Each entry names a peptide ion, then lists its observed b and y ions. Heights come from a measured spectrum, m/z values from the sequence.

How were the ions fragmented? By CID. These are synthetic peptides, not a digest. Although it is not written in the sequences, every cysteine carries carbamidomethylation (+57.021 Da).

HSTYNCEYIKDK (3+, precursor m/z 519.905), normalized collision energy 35
225.0982	14	b2
245.1082	5	b4^2+
262.1397	21	y2
302.1297	16	b5^2+
326.1459	7	b3
333.6947	19	y5^2+
382.1451	14	b6^2+
390.2347	23	y3
446.6663	5	b7^2+
478.2313	26	y7^2+
489.2092	30	b4
503.3188	51	y4
535.2527	7	y8^2+
603.2521	44	b5
616.7844	9	y9^2+
648.7875	9	b10^2+
666.3821	100	y5
667.3083	70	y10^2+
706.3010	84	b11^2+
710.8243	100	y11^2+
763.2828	16	b6
795.4247	28	y6
892.3254	28	b7
955.4553	7	y7
1055.3887	9	b8
1069.4983	2	y8
1168.4728	7	b9

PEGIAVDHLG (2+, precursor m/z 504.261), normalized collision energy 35
189.1234	4	y2
227.1026	16	b2
284.1241	10	b3
326.1823	6	y3
391.2138	3	y8^2+
397.2082	17	b4
410.2034	43	b8^2+
441.2092	17	y4
455.7351	2	y9^2+
466.7455	100	b9^2+
468.2453	10	b5
540.2776	11	y5
567.3137	13	b6
611.3148	38	y6
682.3406	9	b7
724.3988	4	y7
781.4203	46	y8
819.3995	18	b8
910.4629	7	y9

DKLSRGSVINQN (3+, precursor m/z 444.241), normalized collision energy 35
133.0608	7	y1
244.1292	9	b2
261.1194	3	y2
357.2133	1	b3
375.1623	4	y3
422.2378	22	b8^2+
478.7798	43	b9^2+
535.8013	39	b10^2+
544.2964	4	y10^2+
599.8306	100	b11^2+
600.3464	76	b5

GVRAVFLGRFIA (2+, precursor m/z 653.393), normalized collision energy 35
313.1983	16	b3
315.6897	2	b6^2+
338.7107	5	y6^2+
350.2074	3	y3
372.2318	4	b7^2+
384.2354	7	b4
400.7425	3	b8^2+
412.2449	2	y7^2+
461.7791	8	y8^2+
478.7931	100	b9^2+
483.3038	12	b5
497.2976	3	y9^2+
506.3085	11	y4
552.3273	58	b10^2+
563.3300	27	y5
575.3482	16	y10^2+
608.8693	91	b11^2+
624.8824	75	y11^2+
630.3722	38	b6
676.4141	19	y6
743.4563	24	b7
800.4777	13	b8
823.4825	54	y7
922.5509	33	y8
956.5789	1	b9
993.5880	60	y9
1103.6472	2	b10